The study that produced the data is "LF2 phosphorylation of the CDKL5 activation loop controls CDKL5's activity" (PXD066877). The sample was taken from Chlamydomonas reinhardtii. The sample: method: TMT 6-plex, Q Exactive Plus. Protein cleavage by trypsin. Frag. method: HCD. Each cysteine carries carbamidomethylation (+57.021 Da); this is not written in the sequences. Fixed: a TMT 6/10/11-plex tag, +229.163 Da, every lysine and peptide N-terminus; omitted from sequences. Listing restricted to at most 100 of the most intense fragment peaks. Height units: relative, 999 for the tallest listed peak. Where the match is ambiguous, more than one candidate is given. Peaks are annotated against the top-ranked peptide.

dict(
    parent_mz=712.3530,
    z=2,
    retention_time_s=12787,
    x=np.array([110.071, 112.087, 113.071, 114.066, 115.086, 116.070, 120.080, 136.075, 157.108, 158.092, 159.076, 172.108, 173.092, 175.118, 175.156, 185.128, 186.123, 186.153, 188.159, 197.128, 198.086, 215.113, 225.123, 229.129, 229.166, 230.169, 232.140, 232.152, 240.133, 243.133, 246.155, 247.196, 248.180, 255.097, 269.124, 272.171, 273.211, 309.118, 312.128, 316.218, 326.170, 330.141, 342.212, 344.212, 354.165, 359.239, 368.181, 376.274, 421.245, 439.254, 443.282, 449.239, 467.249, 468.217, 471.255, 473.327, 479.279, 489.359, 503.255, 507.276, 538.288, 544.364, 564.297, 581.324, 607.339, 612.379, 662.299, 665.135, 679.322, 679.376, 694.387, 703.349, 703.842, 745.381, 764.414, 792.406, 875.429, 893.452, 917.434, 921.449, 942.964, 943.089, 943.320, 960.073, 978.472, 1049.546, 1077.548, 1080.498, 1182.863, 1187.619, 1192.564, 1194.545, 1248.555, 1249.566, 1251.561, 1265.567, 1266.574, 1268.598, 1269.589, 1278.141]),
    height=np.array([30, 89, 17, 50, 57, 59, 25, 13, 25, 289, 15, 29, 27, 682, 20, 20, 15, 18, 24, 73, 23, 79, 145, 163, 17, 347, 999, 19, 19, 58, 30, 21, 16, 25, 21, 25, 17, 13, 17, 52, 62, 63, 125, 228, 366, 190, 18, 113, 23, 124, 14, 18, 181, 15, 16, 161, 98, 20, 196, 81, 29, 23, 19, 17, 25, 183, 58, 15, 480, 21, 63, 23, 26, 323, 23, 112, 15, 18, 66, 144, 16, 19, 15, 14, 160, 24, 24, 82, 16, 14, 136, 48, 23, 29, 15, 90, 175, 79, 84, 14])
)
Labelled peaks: y1 = 175.118; y2 = 232.140; y5 = 503.255; y7 = 745.381; y9 = 917.434; y10 = 1080.498; b1 = 344.212; b2 = 507.276; b3 = 564.297; b4 = 679.322; b5 = 792.406; b6 = 921.449; b7 = 978.472; b8 = 1077.548; b9 = 1192.564; y1-H2O = 157.108; y1-NH3 = 158.092; y2-NH3 = 215.113; y3-NH3 = 330.141; b4-NH3 = 662.299; a1 = 316.218; a2 = 479.279; a5 = 764.414; a6 = 893.452; a8 = 1049.546; parent-H2O++ = 703.349; parent-NH3++ = 703.842; int. LE-H2O = 225.123; int. LE = 243.133; imm R-NH3 = 112.087; imm Y = 136.075; tag ion = 230.169
Leading candidate: NYGDLEGVDGR (confidence 99%)
Mass error: -1.9 ppm
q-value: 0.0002
Protein: C2 domain-containing protein (CHLRE_06g254850v5, A0A2K3DM86)
Taxon: Chlamydomonas reinhardtii
Measured neutral mass: 1422.691 Da